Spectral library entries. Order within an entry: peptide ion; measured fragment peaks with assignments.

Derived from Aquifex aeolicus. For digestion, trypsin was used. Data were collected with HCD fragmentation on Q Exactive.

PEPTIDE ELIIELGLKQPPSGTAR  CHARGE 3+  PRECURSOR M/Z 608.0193
peak 169.133 / 222
peak 175.119 / 119 <y1>
peak 183.149 / 275
peak 185.165 / 117
peak 197.129 / 140
peak 199.180 / 143
peak 211.144 / 150
peak 215.139 / 582 <a2>
peak 225.124 / 107 <b2-H2O>
peak 243.134 / 341 <b2>
peak 245.077 / 122
peak 288.137 / 123
peak 294.658 / 79 <y6++>
peak 300.154 / 84 <internal ELG>
peak 310.213 / 87
peak 338.204 / 71 <b3-H2O>
peak 343.186 / 321 <y7++>
peak 356.217 / 120 <b3>
peak 413.239 / 78 <internal IELG>
peak 427.268 / 83 <internal GLKQ>
peak 484.327 / 135
peak 491.259 / 108 <y5>
peak 501.277 / 73
peak 509.923 / 337
peak 526.319 / 70
peak 530.269 / 73
peak 540.350 / 74
peak 556.305 / 64
peak 588.310 / 326 <y6>
peak 613.359 / 117
peak 668.362 / 75
peak 669.389 / 122
peak 677.375 / 288 <y13++>
peak 685.363 / 1000 <y7>
peak 690.694 / 63
peak 696.391 / 89
peak 699.355 / 86
peak 725.410 / 73 <y14-NH3++>
peak 733.921 / 292 <y14++>
peak 734.705 / 63
peak 734.911 / 70
peak 735.032 / 104
peak 755.863 / 124
peak 764.378 / 256
peak 768.052 / 85
peak 782.478 / 81
peak 783.450 / 92
peak 789.405 / 87
peak 790.451 / 173
peak 790.964 / 239
peak 797.396 / 64
peak 805.913 / 71
peak 813.422 / 176 <y8>
peak 833.452 / 78
peak 849.434 / 113
peak 849.930 / 180
peak 905.975 / 73
peak 930.496 / 252
peak 941.526 / 93 <y9>
peak 1002.514 / 87
peak 1041.491 / 72
peak 1102.546 / 62
peak 1111.615 / 86 <y11>
peak 1119.688 / 83 <b10-H2O>
Match probability: 0.99

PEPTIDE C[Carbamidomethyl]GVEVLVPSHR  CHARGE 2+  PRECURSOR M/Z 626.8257
peak 156.596 / 52
peak 175.119 / 63 <y1>
peak 197.130 / 58
peak 218.059 / 157 <b2>
peak 239.151 / 164
peak 248.161 / 80
peak 256.177 / 96
peak 273.135 / 111
peak 280.165 / 140
peak 289.131 / 72 <a3>
peak 301.129 / 71
peak 317.129 / 229 <b3>
peak 347.229 / 139
peak 352.236 / 82
peak 382.582 / 51
peak 446.172 / 113 <b4>
peak 469.230 / 91
peak 469.727 / 99
peak 481.278 / 90
peak 487.326 / 47
peak 496.264 / 431 <y4>
peak 498.302 / 210
peak 518.568 / 50
peak 527.335 / 53
peak 543.350 / 161
peak 552.924 / 46
peak 555.326 / 1000
peak 595.328 / 157 <y5>
peak 608.384 / 70
peak 609.373 / 76
peak 701.415 / 107
peak 708.415 / 324 <y6>
peak 807.483 / 195 <y7>
peak 816.330 / 61
peak 936.527 / 260 <y8>
peak 1090.598 / 57
Match probability: 0.99

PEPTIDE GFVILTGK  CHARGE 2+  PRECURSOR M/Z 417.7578
peak 175.119 / 76
peak 177.102 / 1000 <a2>
peak 185.165 / 173 <internal VI-CO>
peak 204.135 / 231 <y2>
peak 205.097 / 333 <b2>
peak 213.159 / 97 <internal VI>
peak 215.140 / 58 <internal LT>
peak 218.150 / 63
peak 219.151 / 99
peak 221.092 / 77
peak 235.108 / 124
peak 259.896 / 56
peak 260.197 / 147
peak 293.114 / 75
peak 304.165 / 122 <b3>
peak 305.182 / 357 <y3>
peak 312.369 / 53
peak 321.818 / 63
peak 327.049 / 67
peak 332.674 / 98
peak 345.978 / 108
peak 346.182 / 59
peak 346.974 / 505
peak 350.135 / 224
peak 369.169 / 60
peak 373.281 / 70
peak 383.864 / 90
peak 400.257 / 96 <y4-H2O>
peak 463.221 / 157
peak 512.482 / 54
peak 531.352 / 488 <y5>
peak 548.315 / 68
peak 568.436 / 58
peak 575.435 / 67
peak 630.420 / 422 <y6>
peak 665.389 / 101
peak 685.368 / 116
peak 722.409 / 638
Match probability: 0.95

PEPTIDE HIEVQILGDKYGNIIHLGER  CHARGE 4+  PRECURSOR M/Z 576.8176
peak 167.055 / 59
peak 171.113 / 55
peak 173.092 / 28
peak 173.128 / 48
peak 175.119 / 43 <y1>
peak 183.149 / 25
peak 185.165 / 109
peak 197.128 / 36
peak 201.124 / 25
peak 213.159 / 94
peak 215.139 / 46
peak 221.084 / 62
peak 223.156 / 73 <a2>
peak 229.118 / 23
peak 239.095 / 206
peak 242.119 / 23
peak 243.134 / 51
peak 251.151 / 41 <b2>
peak 284.197 / 29
peak 285.011 / 119
peak 299.061 / 187
peak 300.059 / 27
peak 306.166 / 54 <y5++>
peak 342.202 / 67
peak 350.225 / 25
peak 355.069 / 1000
peak 361.181 / 33 <y3>
peak 373.080 / 39
peak 400.195 / 24
peak 415.036 / 90
peak 418.996 / 64
peak 444.292 / 40
peak 472.285 / 27
peak 474.268 / 48 <y4>
peak 479.260 / 25 <b4>
peak 489.058 / 40
peak 491.247 / 25
peak 566.995 / 23
peak 607.318 / 94 <b5>
peak 611.327 / 120 <y5>
peak 623.204 / 25
peak 647.324 / 29
peak 650.362 / 49 <y11++>
peak 699.442 / 157
peak 703.322 / 25
peak 720.392 / 63
peak 721.314 / 41
peak 724.410 / 43 <y6>
peak 725.872 / 27 <b13-NH3++>
peak 734.383 / 28 <b13++>
peak 736.386 / 29 <y13++>
peak 736.885 / 62
peak 749.422 / 33
peak 779.400 / 37
peak 792.927 / 60 <y14++>
peak 793.918 / 28
peak 812.528 / 52
peak 868.396 / 170
peak 941.562 / 110
peak 981.494 / 35
peak 1008.567 / 36 <y9>
peak 1038.498 / 119
peak 1097.409 / 24
peak 1115.057 / 29
Match probability: 0.99

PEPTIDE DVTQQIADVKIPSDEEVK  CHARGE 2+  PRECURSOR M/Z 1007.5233
peak 230.114 / 150 <internal TQ>
peak 348.538 / 104
peak 375.227 / 95 <y3>
peak 461.235 / 132
peak 504.270 / 121 <y4>
peak 572.267 / 155 <b5>
peak 649.842 / 101
peak 685.349 / 172 <b6>
peak 803.381 / 1000 <y7>
peak 900.473 / 212 <y16++>
peak 916.464 / 239 <y8>
peak 1044.543 / 178 <y9>
peak 1045.566 / 122
peak 1143.625 / 232 <y10>
peak 1211.668 / 382 <b11>
peak 1218.913 / 112
peak 1258.644 / 142 <y11>
peak 1329.695 / 339 <y12>
peak 1442.781 / 161 <y13>
Match probability: 0.99

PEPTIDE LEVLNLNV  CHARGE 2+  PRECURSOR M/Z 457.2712
peak 152.070 / 93
peak 166.087 / 46
peak 169.097 / 51
peak 173.091 / 100
peak 175.119 / 86
peak 179.561 / 48
peak 183.112 / 138
peak 185.165 / 75 <internal VL-CO>
peak 186.124 / 60
peak 187.109 / 59
peak 190.573 / 50
peak 198.076 / 118
peak 200.139 / 141 <internal LN-CO>
peak 200.490 / 51
peak 201.124 / 61 <internal EV-CO>
peak 213.159 / 165 <internal VL>
peak 215.103 / 185 <y2-NH3>
peak 215.139 / 403 <a2>
peak 221.191 / 61
peak 227.175 / 49
peak 228.113 / 69
peak 228.134 / 542 <internal LN>
peak 229.117 / 83 <internal EV>
peak 232.129 / 207 <y2>
peak 243.133 / 1000 <b2>
peak 282.180 / 151
peak 295.128 / 96
peak 296.195 / 46
peak 310.244 / 47
peak 319.200 / 69
peak 324.189 / 61 <b3-H2O>
peak 327.203 / 278 <y3-H2O>
peak 341.219 / 117 <internal LNL>
peak 342.202 / 804 <b3>
peak 343.161 / 75
peak 411.224 / 78
peak 412.292 / 62
peak 423.148 / 49
peak 427.295 / 82
peak 439.227 / 57
peak 440.290 / 74
peak 453.233 / 76
peak 455.287 / 184 <b4>
peak 470.259 / 139
peak 524.305 / 116
peak 551.318 / 82 <b5-H2O>
peak 552.304 / 199 <b5-NH3>
peak 555.309 / 71 <y5-NH3>
peak 569.328 / 453 <b5>
peak 616.224 / 67
peak 637.385 / 55
peak 665.384 / 97 <b6-NH3>
peak 682.409 / 122 <b6>
peak 693.367 / 70
Match probability: 0.98